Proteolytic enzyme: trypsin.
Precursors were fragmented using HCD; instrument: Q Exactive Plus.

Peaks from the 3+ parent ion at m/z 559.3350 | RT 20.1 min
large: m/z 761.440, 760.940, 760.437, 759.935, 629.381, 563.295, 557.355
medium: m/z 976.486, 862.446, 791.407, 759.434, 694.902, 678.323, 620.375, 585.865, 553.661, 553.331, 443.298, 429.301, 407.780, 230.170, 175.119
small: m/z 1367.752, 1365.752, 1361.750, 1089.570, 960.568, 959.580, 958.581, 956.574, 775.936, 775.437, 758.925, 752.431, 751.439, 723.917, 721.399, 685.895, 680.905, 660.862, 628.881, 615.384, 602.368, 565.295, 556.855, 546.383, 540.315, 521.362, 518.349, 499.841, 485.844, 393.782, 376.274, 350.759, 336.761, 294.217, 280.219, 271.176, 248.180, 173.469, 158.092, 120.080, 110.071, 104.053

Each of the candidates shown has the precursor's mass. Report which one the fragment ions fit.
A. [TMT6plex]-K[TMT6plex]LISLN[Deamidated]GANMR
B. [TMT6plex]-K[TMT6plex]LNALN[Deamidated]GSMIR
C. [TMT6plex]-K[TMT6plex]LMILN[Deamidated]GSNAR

B, that is, [TMT6plex]-K[TMT6plex]LNALN[Deamidated]GSMIR.

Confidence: 99%
Ion assignments: 104.053 is immonium M | 158.092 is y_1-NH3 | 175.119 is y_1 | 230.170 is whole tag | 271.176 is y_2-NH3 | 294.217 is b_1^2 | 350.759 is b_2^2 | 407.780 is b_3^2 | 443.298 is b_4^2 | 499.841 is b_5^2 | 553.331 is precursor-H2O^3 | 553.661 is precursor-NH3^3 | 557.355 is b_6^2 | 563.295 is y_5 | 585.865 is b_7^2 | 620.375 is b_8-H2O^2 | 629.381 is b_8^2 | 678.323 is y_6 | 685.895 is b_9-H2O^2 | 694.902 is b_9^2 | 751.439 is b_10^2 | 791.407 is y_7 | 862.446 is y_8 | 976.486 is y_9 | 1089.570 is y_10